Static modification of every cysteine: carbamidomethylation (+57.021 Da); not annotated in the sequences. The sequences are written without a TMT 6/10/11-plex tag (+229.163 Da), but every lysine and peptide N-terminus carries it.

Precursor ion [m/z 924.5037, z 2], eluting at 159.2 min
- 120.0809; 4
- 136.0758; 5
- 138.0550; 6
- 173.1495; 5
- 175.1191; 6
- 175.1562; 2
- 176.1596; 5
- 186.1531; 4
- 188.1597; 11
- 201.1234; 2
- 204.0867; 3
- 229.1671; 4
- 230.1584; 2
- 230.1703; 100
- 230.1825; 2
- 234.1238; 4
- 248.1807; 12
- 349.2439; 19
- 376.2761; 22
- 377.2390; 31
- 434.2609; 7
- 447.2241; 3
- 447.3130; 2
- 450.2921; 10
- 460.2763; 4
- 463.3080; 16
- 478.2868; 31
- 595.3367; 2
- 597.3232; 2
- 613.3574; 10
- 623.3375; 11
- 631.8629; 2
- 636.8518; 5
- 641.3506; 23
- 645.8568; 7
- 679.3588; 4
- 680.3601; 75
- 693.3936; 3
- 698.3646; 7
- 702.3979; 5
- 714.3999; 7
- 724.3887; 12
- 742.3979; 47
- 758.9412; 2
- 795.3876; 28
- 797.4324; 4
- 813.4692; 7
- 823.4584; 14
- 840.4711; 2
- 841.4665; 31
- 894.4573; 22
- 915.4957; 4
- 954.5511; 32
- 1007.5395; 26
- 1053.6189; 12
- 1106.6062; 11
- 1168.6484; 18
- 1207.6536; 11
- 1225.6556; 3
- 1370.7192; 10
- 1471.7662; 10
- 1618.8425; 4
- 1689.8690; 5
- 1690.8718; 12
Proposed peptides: {"FTYTVLVDGCSK": 0.99}
Explained intensity: 82% | Observed mass: 1846.993 Da | Order not fixed by the main ion series: none
Ion assignments: 376.2761 y1 | 463.3080 y2 | 623.3375 y3 | 680.3601 y4 | 795.3876 y5 | 894.4573 y6 | 1007.5395 y7 | 1106.6062 y8 | 1207.6536 y9 | 1370.7192 y10 | 1471.7662 y11 | 377.2390 b1 | 478.2868 b2 | 641.3506 b3 | 742.3979 b4 | 841.4665 b5 | 954.5511 b6 | 1053.6189 b7 | 1168.6484 b8 | 460.2763 b2-H2O | 724.3887 b4-H2O | 823.4584 b5-H2O | 349.2439 a1 | 450.2921 a2 | 613.3574 a3 | 714.3999 a4 | 813.4692 a5 | 915.4957 precursor-H2O^2 | 201.1234 internal-TV | 120.0809 imm(F) | 136.0758 imm(Y) | 230.1703 whole tag

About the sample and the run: Species of origin: Homo sapiens. Conditions of this sample: material: lung tissue; clinical group: never-smoker lung adenocarcinoma without EGFR or ALK alteration; extract: tryptic peptides, high-pH reversed-phase fraction, global proteome; fraction: 18. The proteins underwent trypsin digestion. Fragment spectra were generated by HCD and measured on Q Exactive.